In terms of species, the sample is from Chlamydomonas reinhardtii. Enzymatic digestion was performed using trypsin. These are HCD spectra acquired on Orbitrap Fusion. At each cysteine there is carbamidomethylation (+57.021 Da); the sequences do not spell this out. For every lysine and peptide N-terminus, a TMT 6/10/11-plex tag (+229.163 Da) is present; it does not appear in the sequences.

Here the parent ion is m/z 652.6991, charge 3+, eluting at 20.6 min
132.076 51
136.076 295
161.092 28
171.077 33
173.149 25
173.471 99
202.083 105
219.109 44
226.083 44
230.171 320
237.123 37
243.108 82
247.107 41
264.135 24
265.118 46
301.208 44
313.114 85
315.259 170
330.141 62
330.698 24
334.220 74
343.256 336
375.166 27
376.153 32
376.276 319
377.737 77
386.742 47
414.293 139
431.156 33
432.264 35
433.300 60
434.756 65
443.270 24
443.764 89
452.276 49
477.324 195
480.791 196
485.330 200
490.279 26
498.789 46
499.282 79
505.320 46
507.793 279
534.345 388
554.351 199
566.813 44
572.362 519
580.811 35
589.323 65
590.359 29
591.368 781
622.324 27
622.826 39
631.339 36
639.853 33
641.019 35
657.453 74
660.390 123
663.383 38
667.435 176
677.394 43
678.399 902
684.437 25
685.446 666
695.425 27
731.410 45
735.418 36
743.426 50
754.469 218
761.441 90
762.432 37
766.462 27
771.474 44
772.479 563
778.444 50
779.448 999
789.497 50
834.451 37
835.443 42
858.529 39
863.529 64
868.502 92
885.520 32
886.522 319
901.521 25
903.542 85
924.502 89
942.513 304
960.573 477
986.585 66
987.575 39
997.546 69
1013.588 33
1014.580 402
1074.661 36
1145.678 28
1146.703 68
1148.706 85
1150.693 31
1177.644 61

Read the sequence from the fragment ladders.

With m/z 652.6991 and charge 3+, the precursor has a neutral mass of 1955.075 Da.

y ions in order from the C-terminus, measured from water plus a proton (19.018):
y1 376.276: +357.258 = K(+229.16)
y2 477.324: +101.048 = T
y3 534.345: +57.021 = G
y4 591.368: +57.023 = G
y5 678.399: +87.031 = S
y6 779.448: +101.049 = T
y7 942.513: +163.065 = Y
Subtract the last y ion from the whole peptide (MH+): 1013.57 = a stretch of undetermined residues

b-ion ladder, read starting at the N-terminus, from a single proton (1.007):
b1 301.208: +300.201 = A with the terminal +229.16
b2 414.293: +113.085 = L/I
b3 485.330: +71.037 = A
b4 572.362: +87.032 = S
b5 685.446: +113.084 = L/I
b6 772.479: +87.033 = S
b7 886.522: +114.043 = N
b8 1014.580: +128.058 = Q
b9 1177.644: +163.064 = Y

The matched peptide reads AIASLSNQYTSGGTK and has a calculated mass of 1955.073 Da. Note that the steps do not separate L from I.

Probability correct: 99%
Fragment ions: 779.45 y6 | 678.40 y5 | 591.37 y4 | 685.45 b5 | 772.48 b6 | 572.36 b4 | 1014.58 b8 | 534.35 y3 | 230.17 tag ion | 376.28 y1 | 886.52 b7 | 942.51 y7 | 136.08 immonium Y | 754.47 b6-H2O | 485.33 b3 | 554.35 b4-H2O | 477.32 y2 | 667.44 b5-H2O | 414.29 b2 | 660.39 y5-H2O | 202.08 internal SN | 761.44 y6-H2O | 924.50 y7-H2O | 243.11 internal NQ | 657.45 a5 | 997.55 b8-NH3 | 986.59 a8 | 330.14 internal SNQ | 1177.64 b9 | 265.12 internal YT | 301.21 b1 | 247.11 internal YT-H2O | 858.53 a7 | 237.12 internal YT-CO | 330.70 y5-H2O^2+